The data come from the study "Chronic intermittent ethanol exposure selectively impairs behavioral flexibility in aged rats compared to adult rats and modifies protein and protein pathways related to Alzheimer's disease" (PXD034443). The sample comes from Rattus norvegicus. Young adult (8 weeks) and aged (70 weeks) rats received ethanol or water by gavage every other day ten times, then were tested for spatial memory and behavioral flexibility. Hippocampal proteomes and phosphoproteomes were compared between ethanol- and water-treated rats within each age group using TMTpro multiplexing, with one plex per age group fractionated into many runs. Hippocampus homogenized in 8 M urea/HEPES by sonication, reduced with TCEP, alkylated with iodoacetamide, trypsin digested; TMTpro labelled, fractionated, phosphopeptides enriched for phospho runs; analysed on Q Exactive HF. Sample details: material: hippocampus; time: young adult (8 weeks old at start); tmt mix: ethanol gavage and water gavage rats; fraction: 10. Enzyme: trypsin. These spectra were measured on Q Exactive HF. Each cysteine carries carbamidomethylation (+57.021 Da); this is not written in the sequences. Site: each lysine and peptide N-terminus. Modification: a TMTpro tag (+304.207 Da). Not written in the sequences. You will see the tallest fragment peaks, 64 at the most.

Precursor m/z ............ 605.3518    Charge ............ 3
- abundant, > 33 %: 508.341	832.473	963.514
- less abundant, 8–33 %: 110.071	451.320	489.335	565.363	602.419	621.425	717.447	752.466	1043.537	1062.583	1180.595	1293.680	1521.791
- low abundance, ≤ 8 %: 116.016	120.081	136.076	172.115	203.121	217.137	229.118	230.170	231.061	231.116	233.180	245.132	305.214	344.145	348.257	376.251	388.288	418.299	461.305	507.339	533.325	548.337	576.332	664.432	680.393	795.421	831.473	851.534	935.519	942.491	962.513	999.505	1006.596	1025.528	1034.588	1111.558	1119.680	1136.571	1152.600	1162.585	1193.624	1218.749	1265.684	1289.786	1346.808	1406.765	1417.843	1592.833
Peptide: AILDDMVMLGK
Assignment confidence: 99%
Mods: only the fixed ones; Molecular formula: C68[13C]14H142N14[15N]4O22S2; Error: -0.2 ppm; Source protein: Long-chain-fatty-acid--CoA ligase 6 (Acsl6, P33124)
Explained peaks:
451.320: y1
508.341: y2
621.425: y3
752.466: y4
851.534: y5
376.251: b1
489.335: b2
602.419: b3
717.447: b4
832.473: b5
963.514: b6
1062.583: b7
1193.624: b8
348.257: a1
935.519: a6
1034.588: a7
203.121: int. MV-CO
217.137: int. ML-CO
229.118: int. LD
231.061: int. DD
231.116: int. MV
245.132: int. ML
344.145: int. LDD
305.214: whole tag